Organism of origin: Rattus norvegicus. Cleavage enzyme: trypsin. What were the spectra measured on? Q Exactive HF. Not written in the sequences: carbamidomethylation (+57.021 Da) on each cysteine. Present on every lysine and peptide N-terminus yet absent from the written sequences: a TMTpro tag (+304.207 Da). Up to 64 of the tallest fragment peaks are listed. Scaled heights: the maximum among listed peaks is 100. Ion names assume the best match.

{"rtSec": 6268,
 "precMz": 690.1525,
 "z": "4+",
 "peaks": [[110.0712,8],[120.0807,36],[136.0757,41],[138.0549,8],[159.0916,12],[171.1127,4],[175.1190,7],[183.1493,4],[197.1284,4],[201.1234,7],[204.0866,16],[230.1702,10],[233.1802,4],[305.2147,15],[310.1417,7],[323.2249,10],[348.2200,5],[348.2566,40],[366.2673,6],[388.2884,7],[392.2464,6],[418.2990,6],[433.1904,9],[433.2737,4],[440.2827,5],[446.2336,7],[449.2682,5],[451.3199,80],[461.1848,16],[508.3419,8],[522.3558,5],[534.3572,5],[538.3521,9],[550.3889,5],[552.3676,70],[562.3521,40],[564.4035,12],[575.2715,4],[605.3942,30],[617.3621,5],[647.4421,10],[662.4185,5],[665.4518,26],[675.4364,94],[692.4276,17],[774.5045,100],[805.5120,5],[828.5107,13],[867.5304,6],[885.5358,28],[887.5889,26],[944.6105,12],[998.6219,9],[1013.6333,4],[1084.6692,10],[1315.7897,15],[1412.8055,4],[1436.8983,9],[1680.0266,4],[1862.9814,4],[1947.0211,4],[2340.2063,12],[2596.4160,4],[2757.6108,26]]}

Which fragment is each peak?
451.32: y1 +K
552.37: y2 +T
665.45: y3 +L
828.51: y4 +Y
885.54: y5 +G
998.62: y6 +L
449.27: b2 +GS
562.35: b3 +L
675.44: b4 +L
774.50: b5 +V
887.59: b6 +L
944.61: b7 +G
1315.79: b11
647.44: y3-H2O
867.53: y5-H2O
1013.63: b8-H2O
1084.67: b9-H2O
1412.81: b12-H2O
534.36: a3
171.11: int(LG)
201.12: int(SL)
136.08: immonium Y
305.21: cleaved tag

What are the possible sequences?
GSLLVLGSANVDESLLGYLTK 99%

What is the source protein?
Glutamine-dependent NAD(+) synthetase (Nadsyn1, Q812E8), residues 508 to 528.

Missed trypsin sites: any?
Missed sites: 0.